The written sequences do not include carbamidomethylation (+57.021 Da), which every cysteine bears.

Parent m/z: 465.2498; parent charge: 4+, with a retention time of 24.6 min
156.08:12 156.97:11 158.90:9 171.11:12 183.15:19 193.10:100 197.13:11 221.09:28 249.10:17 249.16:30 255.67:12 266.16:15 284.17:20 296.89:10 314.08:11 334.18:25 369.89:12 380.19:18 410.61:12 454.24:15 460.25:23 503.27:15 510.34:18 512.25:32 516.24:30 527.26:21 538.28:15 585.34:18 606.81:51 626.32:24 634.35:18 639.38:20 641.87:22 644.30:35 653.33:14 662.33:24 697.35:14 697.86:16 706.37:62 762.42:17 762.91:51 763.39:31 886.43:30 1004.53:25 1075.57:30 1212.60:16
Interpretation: IGYIAQHALQHVNEHK, probability 99%
Cleavages seen: 10 of 15
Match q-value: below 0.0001
Residues the ladder does not order: I1-G2, A5-Q6, L9-Q10, N13-E14, H15-K16
Explained peaks: 284.17 (y2) | 527.26 (y4) | 626.32 (y5) | 763.39 (y6) | 1004.53 (y8) | 1075.57 (y9) | 538.28 (y9(2+)) | 1212.60 (y10) | 606.81 (y10(2+)) | 706.37 (y12(2+)) | 762.91 (y13(2+)) | 171.11 (b2) | 334.18 (b3) | 266.16 (y2-H2O) | 662.33 (y11-NH3(2+)) | 697.35 (y12-H2O(2+)) | 697.86 (y12-NH3(2+)) | 193.10 (internal GY-CO) | 221.09 (internal GY)

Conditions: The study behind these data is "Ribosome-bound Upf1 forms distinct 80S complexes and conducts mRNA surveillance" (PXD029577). The sample was prepared from Saccharomyces cerevisiae. The sample: method: Orbitrap Fusion Lumos, C-terminal FLAG tag dataset. Proteins were subjected to digestion with trypsin.